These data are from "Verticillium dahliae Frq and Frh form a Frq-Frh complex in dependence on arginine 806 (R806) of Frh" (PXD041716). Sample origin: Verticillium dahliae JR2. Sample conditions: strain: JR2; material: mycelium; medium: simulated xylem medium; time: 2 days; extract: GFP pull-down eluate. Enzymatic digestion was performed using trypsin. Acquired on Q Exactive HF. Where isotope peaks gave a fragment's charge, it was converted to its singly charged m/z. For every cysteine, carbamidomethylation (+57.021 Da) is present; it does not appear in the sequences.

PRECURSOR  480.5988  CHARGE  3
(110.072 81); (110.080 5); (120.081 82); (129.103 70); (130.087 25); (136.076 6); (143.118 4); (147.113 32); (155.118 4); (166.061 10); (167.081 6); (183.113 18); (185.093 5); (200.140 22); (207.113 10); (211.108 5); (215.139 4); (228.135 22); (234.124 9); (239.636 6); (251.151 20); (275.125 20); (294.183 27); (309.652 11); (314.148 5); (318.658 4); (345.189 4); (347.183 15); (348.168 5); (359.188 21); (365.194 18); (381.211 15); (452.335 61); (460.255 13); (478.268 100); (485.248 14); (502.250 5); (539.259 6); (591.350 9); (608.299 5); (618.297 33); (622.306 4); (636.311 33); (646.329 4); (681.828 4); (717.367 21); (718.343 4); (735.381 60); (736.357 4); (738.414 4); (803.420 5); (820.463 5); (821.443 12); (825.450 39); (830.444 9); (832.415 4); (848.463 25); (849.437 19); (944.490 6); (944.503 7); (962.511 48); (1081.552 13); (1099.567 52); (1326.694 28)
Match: INIHHSFLPSFK
Confidence: firm, 99%
Runners-up: n/a
Precursor error: +1.7 ppm; Protein match: ACT domain-containing protein (BJF96_g9901, A0A2J8DA83); Species: Verticillium dahliae; Order not fixed by the main ion series: none
Annotation: 110.072 is Imm-H, 120.081 is Imm-F, 129.103 is y1-18, 130.087 is y1-17, 147.113 is y1, 167.081 is PS-18 internal, 185.093 is PS internal, 200.140 is a2, 211.108 is b2-17, 228.135 is b2, 239.636 is y4^2, 251.151 is IH internal, 275.125 is HH internal, 294.183 is y2, 365.194 is NIH internal, 381.211 is y3, 460.255 is y4-18, 478.268 is y4, 485.248 is HSFL internal, 502.250 is NIHH internal, 591.350 is y5, 738.414 is y6, 821.443 is a7, 825.450 is y7, 832.415 is b7-17, 849.437 is b7, 944.503 is b8-18, 962.511 is b8, 1081.552 is y9-18, 1099.567 is y9, 1326.694 is y11